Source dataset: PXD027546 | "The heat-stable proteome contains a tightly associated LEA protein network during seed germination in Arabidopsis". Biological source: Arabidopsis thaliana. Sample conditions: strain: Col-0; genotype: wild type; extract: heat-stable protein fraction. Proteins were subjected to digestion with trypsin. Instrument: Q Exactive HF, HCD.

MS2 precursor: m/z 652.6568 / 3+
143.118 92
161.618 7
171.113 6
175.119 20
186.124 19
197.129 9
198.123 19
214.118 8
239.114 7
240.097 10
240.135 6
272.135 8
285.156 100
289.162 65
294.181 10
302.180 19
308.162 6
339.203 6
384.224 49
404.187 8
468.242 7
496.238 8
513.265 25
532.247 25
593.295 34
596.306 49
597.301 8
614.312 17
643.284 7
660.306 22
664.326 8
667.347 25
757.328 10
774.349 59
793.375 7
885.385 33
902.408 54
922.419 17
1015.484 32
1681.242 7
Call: (cam)-INVETAQQLQNQQDNR
Certainty: 90%
Runners-up: none close
Modified residues: carbamidomethylation on the N-terminus
Chemical formula: C78H130N28O31
Theoretical neutral mass: 1954.9457 Da
Share of listed intensity explained: 80%
Bonds covered: 13 of 15
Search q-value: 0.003
Taxon: Arabidopsis thaliana
Order not fixed by the main ion series: A6-Q8
Peak annotations:
143.12 a1
171.11 b1
175.12 y1
186.12 int. NV-CO
214.12 int. NV
272.14 y2-NH3
285.16 b2
289.16 y2
384.22 b3
404.19 y3
496.24 b4-NH3
513.27 b4
532.25 y4
596.31 b5-H2O
614.31 b5
643.28 y5-NH3
660.31 y5
667.35 b6-H2O
757.33 y6-NH3
774.35 y6
885.39 y7-NH3
902.41 y7
1015.48 y8